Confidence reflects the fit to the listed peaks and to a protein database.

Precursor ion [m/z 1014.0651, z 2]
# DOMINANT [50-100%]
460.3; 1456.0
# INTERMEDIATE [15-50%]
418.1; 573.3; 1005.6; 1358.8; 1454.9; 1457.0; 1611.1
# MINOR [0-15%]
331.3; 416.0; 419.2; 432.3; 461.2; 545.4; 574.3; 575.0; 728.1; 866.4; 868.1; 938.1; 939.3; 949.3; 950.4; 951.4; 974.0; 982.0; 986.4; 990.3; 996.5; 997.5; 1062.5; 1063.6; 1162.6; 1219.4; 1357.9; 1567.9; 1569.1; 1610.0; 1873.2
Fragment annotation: 418.1 is y3+ +WGR | 949.3 is y8+ | 1062.5 is y9+ +L | 1357.9 is y12+ +PVV | 1454.9 is y13+ +P | 728.1 is y13++ | 1567.9 is y14+ +L | 331.3 is b1+ +[+229.1629]-T | 460.3 is b2+ +E | 573.3 is b3+ +L | 866.4 is b6+ +PPV | 1610.0 is b13+ | 432.3 is a2+ | 545.4 is a3+ | 461.2 is b2+ M+1 | 574.3 is b3+ M+1
Best candidate: [+229.1629]-TELPPVVLLATMDWGR 0.99
Elemental formula: C90[13C]4H152N21[15N]O25S
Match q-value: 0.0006
Precursor neutral mass: 2026.116 Da
Order not shown by the fragments: P5-V6, L9-D13, W14-R16

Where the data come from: The sample under study is from Paratrimastix pyriformis. Conditions of this sample: material: cells; tmt channels: differential centrifugation subcellular fractions (LOPIT). Proteolysis: trypsin. These are CID spectra acquired on Orbitrap Fusion. The fragment scans are low resolution (about ±0.5 m/z).